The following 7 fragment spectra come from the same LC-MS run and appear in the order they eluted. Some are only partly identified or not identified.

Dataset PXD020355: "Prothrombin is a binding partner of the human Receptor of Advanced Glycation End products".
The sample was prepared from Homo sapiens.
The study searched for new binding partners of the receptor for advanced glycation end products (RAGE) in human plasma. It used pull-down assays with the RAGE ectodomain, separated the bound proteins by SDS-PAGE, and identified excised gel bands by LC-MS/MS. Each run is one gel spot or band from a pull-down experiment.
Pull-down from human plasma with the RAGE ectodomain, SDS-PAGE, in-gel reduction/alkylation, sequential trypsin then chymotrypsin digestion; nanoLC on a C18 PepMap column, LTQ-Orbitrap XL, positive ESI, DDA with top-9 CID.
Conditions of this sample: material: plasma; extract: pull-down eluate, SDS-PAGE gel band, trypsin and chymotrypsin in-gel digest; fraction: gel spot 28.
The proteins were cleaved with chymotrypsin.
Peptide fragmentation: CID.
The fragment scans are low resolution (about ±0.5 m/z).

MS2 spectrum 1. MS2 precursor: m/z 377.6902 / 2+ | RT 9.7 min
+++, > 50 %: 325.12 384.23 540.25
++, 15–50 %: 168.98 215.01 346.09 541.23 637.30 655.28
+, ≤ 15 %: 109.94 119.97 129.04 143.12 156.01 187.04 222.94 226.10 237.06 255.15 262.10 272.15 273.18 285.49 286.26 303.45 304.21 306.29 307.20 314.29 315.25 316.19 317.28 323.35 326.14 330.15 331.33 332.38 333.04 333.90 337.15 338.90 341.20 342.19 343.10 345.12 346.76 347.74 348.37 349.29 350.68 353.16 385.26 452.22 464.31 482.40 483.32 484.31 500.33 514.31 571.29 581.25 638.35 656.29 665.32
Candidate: VDGVEVH
P(correct): 0.99
Not ruled out: none
Mods: none | Matched intensity: 59% | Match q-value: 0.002
Ion assignments: 540.25 is y5 | 384.23 is y3 | 215.01 is b2 | 655.28 is y6 | 541.23 is y5 13C | 637.30 is y6-H2O | 187.04 is a2 | 156.01 is y1 | 255.15 is y2 | 385.26 is y3 13C | 272.15 is b3 | 483.32 is y4 | 638.35 is y6-H2O 13C | 656.29 is y6 13C | 500.33 is b5 | 571.29 is a6 | 237.06 is y2-H2O | 484.31 is y4 13C

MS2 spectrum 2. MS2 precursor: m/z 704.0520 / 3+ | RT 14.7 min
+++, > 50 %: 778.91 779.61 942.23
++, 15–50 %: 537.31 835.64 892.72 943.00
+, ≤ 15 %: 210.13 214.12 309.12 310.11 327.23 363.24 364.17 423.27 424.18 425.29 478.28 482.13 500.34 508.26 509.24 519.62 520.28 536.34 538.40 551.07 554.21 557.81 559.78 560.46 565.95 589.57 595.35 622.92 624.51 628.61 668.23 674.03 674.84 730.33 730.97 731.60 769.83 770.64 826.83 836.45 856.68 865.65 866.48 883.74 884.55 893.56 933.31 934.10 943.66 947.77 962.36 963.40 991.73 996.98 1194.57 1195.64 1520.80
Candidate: QVVNLPIVERPVC[Carbamidomethyl]KDSTR
P(correct): 0.99
Not ruled out: none
Mods: carbamidomethylation on C13 | Matched intensity: 59% | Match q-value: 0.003
Ion assignments: 778.91 is y13^2+ | 942.23 is y16^2+ | 892.72 is y15^2+ | 537.31 is b5-NH3 | 835.64 is y14^2+ | 674.03 is y11^2+ | 865.65 is b15-H2O^2+ or y7 | 363.24 is y3 | 624.51 is y10^2+ | 424.18 is b4-NH3 | 628.61 is y16^3+ | 536.34 is b5-H2O | 559.78 is y9^2+ | 538.40 is b5-NH3 13C | 423.27 is b4-H2O | 595.35 is y15^3+ | 730.33 is y12^2+ | 519.62 is y13^3+ | 962.36 is y8 | 425.29 is b4-NH3 13C | 963.40 is y8 13C | 364.17 is y3 13C

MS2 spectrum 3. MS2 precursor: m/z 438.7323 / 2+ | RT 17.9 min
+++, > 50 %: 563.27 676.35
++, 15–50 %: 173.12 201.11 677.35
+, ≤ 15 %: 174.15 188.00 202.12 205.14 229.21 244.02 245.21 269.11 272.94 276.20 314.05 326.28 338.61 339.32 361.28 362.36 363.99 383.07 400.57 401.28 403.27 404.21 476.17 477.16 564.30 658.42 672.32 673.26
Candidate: SLISDRW
P(correct): 0.99
Not ruled out: none
Mods: none | Matched intensity: 90% | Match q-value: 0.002
Ion assignments: 676.35 is y5 | 563.27 is y4 | 677.35 is y5 13C | 173.12 is a2 | 201.11 is b2 | 338.61 is y5^2+ | 564.30 is y4 13C | 314.05 is b3 | 476.17 is y3 | 672.32 is b6 | 401.28 is b4 | 658.42 is y5-H2O | 205.14 is y1 | 673.26 is b6 13C | 477.16 is y3 13C

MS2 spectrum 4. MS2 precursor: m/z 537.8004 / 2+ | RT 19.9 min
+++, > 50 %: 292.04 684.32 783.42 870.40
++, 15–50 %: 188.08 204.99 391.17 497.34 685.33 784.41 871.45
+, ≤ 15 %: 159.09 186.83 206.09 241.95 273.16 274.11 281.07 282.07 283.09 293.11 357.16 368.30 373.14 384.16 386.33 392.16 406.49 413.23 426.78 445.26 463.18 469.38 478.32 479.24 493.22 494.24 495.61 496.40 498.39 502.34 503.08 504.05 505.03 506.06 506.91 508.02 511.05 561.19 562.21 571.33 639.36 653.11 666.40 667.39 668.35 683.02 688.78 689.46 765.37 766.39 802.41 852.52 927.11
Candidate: SGKLQGIVSW
P(correct): 0.99
Not ruled out: none
Mods: none | Matched intensity: 75% | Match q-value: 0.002
Ion assignments: 684.32 is b7 | 783.42 is b8 | 292.04 is y2 | 870.40 is b9 | 204.99 is y1 | 391.17 is y3 | 685.33 is b7 13C | 784.41 is b8 13C | 497.34 is b5-NH3 | 871.45 is b9 13C | 561.19 is y5 | 504.05 is y4 | 667.39 is b7-NH3 | 386.33 is b4 | 802.41 is y7 | 373.14 is y3-H2O | 392.16 is y3 13C | 766.39 is b8-NH3 | 498.39 is b5-NH3 13C | 562.21 is y5 13C | 274.11 is y2-H2O | 571.33 is b6 | 666.40 is b7-H2O | 273.16 is b3 | 505.03 is y4 13C | 668.35 is b7-NH3 13C | 765.37 is b8-H2O | 159.09 is imm W

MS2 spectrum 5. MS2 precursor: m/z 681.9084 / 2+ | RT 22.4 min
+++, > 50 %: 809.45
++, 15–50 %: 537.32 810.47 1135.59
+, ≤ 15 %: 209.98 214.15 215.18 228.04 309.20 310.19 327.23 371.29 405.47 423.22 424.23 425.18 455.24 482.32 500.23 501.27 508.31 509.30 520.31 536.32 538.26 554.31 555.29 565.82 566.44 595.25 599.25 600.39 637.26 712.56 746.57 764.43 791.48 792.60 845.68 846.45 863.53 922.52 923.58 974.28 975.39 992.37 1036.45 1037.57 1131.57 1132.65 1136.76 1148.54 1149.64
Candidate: QVVNLPIVERPV
P(correct): 0.50
Not ruled out: QVVNLPLVERPV [0.50]
Leucine and isoleucine cannot be told apart here.
Ion assignments, assuming the first: 809.45 is y7 | 537.32 is b5-NH3 | 810.47 is y7 13C | 1135.59 is y10 | 599.25 is y5 | 1036.45 is y9 | 536.32 is b5-H2O | 500.23 is y4 | 922.52 is y8 | 424.23 is b4-NH3 | 538.26 is b5-NH3 13C | 1136.76 is y10 13C | 371.29 is y3 | 423.22 is b4-H2O | 1037.57 is y9 13C | 554.31 is b5 | 1131.57 is b10-NH3 | 600.39 is y5 13C | 923.58 is y8 13C | 791.48 is y7-H2O | 846.45 is b8-NH3 | 309.20 is b3-H2O | 327.23 is b3 | 1148.54 is b10 | 764.43 is b7 | 863.53 is b8 | 1149.64 is b10 13C | 792.60 is y7-H2O 13C | 501.27 is y4 13C | 1132.65 is b10-NH3 13C | 555.29 is b5 13C | 425.18 is b4-NH3 13C

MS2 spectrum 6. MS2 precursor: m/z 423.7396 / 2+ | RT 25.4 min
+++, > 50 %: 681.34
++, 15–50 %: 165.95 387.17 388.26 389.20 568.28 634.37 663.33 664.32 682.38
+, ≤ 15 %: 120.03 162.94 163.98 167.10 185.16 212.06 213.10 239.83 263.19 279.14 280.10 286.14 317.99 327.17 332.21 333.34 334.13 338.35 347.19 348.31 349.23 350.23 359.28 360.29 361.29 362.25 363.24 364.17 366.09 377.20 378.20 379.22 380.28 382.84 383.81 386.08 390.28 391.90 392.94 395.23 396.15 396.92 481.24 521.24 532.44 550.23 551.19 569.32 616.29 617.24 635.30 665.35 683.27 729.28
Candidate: VLPNGSLF
P(correct): 0.99
Not ruled out: none
Mods: none | Matched intensity: 57% | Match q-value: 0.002
Ion assignments: 681.34 is b7 | 165.95 is y1 | 568.28 is b6 | 682.38 is b7 13C | 634.37 is y6 | 664.32 is b7-NH3 | 663.33 is b7-H2O | 279.14 is y2 | 213.10 is b2 | 120.03 is imm F | 550.23 is b6-H2O | 616.29 is y6-H2O | 665.35 is b7-NH3 13C | 185.16 is a2 | 635.30 is y6 13C | 366.09 is y3 | 569.32 is b6 13C | 481.24 is b5

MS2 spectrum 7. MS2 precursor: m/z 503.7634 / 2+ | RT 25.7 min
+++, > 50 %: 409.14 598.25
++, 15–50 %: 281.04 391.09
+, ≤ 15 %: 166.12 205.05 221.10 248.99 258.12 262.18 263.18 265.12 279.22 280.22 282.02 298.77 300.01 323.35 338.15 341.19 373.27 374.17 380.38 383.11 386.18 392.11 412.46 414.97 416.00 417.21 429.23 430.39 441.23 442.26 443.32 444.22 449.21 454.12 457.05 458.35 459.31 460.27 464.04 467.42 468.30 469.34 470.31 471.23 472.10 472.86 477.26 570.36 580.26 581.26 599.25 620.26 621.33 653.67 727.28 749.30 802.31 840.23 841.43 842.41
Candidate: SAVQLVENF
P(correct): 0.99
Not ruled out: none
Mods: none | Matched intensity: 59% | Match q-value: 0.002
Ion assignments: 598.25 is b6 | 409.14 is y3 | 391.09 is y3-H2O | 727.28 is b7 | 580.26 is b6-H2O | 280.22 is y2 | 621.33 is y5 | 841.43 is b8 | 166.12 is y1 | 749.30 is y6 | 263.18 is y2-NH3 | 386.18 is b4 | 570.36 is a6 | 599.25 is b6 13C